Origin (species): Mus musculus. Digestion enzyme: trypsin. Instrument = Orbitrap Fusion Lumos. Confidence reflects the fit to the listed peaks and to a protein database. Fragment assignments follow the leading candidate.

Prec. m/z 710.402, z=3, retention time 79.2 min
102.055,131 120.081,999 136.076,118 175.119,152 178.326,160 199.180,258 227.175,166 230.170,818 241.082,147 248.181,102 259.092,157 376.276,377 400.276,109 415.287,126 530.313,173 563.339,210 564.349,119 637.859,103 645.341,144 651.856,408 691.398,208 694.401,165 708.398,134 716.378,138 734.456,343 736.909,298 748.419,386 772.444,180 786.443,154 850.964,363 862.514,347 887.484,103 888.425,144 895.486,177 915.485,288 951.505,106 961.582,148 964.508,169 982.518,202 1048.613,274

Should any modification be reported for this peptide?
Yes. The peptide carries the following: a TMT 6/10/11-plex tag on the N-terminus.

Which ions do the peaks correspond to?
- 120.081: imm. F
- 230.170: intact tag
- 748.419: b5
- 862.514: y7
- 734.456: y6
- 1048.613: y9
- 199.180: internal II-CO
- 563.339: b3
- 691.398: b4
- 982.518: b7
- 895.486: b6
- 964.508: b7-H2O
- 227.175: internal II
- 175.119: y1
- 961.582: y8
- 564.349: y4
- 136.076: imm. Y
- 400.276: b2

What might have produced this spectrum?
(tmt)-GLYQGFSVSVQGIIIYR (99%)

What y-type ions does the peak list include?
y1, y4, y6, y7, y8 and y9.

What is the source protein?
ADP/ATP translocase 1 (Slc25a4, P48962), residues 172 to 188.

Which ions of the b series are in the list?
b2, b3, b4, b5, b6 and b7.